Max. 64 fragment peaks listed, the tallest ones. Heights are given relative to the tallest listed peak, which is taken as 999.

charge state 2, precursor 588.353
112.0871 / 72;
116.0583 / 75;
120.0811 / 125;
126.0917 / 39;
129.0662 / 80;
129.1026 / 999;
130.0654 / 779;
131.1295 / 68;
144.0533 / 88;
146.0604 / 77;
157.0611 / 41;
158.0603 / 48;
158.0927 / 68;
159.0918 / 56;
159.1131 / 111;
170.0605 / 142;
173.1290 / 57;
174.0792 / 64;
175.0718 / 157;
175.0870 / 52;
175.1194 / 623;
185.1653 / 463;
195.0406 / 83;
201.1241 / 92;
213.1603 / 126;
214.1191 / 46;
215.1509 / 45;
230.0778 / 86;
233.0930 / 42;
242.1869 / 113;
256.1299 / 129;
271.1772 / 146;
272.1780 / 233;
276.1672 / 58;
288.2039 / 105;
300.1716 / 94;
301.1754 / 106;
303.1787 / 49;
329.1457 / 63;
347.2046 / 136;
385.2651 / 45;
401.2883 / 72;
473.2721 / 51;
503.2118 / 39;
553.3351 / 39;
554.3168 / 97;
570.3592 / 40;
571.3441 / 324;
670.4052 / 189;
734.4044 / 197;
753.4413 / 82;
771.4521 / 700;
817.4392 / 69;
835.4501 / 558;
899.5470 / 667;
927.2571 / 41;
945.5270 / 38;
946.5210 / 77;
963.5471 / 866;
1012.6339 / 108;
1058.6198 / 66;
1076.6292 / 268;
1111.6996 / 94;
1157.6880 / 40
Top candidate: VLKTM(+15.99)WLLR (prob. 0.80); alternatively VLKTMW(+15.99)LLR (prob. 0.20)
Precursor neutral mass: 1174.691 Da
Peak annotations, taking the likeliest candidate: 175.1194 y1 +R | 288.2039 y2 +L | 401.2883 y3 +L | 734.4044 y5 +M(+15.99)W | 835.4501 y6 +T | 963.5471 y7 +K | 1076.6292 y8 +L | 213.1603 b2 +VL | 158.0927 y1-NH3 | 271.1772 y2-NH3 | 670.4052 y5-CH4SO | 771.4521 y6-CH4SO | 817.4392 y6-H2O | 899.5470 y7-CH4SO | 946.5210 y7-NH3 | 473.2721 y7-H2O++ | 1012.6339 y8-CH4SO | 1058.6198 y8-H2O | 185.1653 a2 | 112.0871 Imm-R-NH3 | 159.0918 Imm-W

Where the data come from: Biological source: Homo sapiens. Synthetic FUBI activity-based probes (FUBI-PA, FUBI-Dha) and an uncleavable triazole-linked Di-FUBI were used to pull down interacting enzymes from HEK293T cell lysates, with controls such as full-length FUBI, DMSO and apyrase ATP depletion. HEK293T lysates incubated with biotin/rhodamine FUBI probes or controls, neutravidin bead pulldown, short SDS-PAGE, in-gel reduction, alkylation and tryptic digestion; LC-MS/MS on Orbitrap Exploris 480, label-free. Conditions of this sample: strain: HEK293T; material: cell lysate pulldown; extract: neutravidin affinity pulldown. Proteins were digested with trypsin. Data were collected on Orbitrap Exploris 480. Processing: isotope clusters collapsed and converted to charge 1; other peaks left as measured.